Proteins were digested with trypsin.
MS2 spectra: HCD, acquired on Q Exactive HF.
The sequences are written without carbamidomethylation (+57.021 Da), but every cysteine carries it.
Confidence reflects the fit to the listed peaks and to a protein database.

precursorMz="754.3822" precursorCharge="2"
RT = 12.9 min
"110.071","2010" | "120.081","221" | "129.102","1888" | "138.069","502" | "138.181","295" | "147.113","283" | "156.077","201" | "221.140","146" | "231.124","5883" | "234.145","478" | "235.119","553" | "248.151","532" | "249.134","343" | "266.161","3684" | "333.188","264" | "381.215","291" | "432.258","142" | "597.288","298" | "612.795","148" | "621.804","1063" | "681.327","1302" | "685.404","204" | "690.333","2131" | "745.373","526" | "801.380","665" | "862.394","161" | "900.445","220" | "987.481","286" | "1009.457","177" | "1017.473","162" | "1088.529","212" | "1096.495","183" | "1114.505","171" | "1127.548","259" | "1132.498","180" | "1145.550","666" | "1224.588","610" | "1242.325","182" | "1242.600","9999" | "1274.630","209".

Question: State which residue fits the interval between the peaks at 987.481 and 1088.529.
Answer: The difference is 101.048, which corresponds to threonine (T), residue mass 101.048.

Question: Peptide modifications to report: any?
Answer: The answer is no.

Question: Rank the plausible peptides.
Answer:
1. KHPGTSVGFSEFSK (near certain, 99%)

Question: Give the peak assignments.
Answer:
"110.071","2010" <immonium H> | "120.081","221" <immonium F> | "129.102","1888" <y1-H2O> | "138.069","502" <none> | "138.181","295" <none> | "147.113","283" <y1> | "156.077","201" <none> | "221.140","146" <none> | "231.124","5883" <none> | "234.145","478" <y2> | "235.119","553" <internal-HP> | "248.151","532" <b2-H2O> | "249.134","343" <b2-NH3> | "266.161","3684" <b2> | "333.188","264" <none> | "381.215","291" <y3> | "432.258","142" <none> | "597.288","298" <y5> | "612.795","148" <y12-H2O^2> | "621.804","1063" <y12^2> | "681.327","1302" <b13^2> | "685.404","204" <none> | "690.333","2131" <y13^2> | "745.373","526" <p-H2O^2> | "801.380","665" <y7> | "862.394","161" <none> | "900.445","220" <y8> | "987.481","286" <y9> | "1009.457","177" <none> | "1017.473","162" <none> | "1088.529","212" <y10> | "1096.495","183" <none> | "1114.505","171" <none> | "1127.548","259" <b11> | "1132.498","180" <none> | "1145.550","666" <y11> | "1224.588","610" <y12-H2O> | "1242.325","182" <none> | "1242.600","9999" <y12> | "1274.630","209" <none>.

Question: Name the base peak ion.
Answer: Assignment for m/z 1242.600: y12, i.e. the last 12 residues (PGTSVGFSEFSK), charge 1+.

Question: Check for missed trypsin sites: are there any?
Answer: 1, after K1.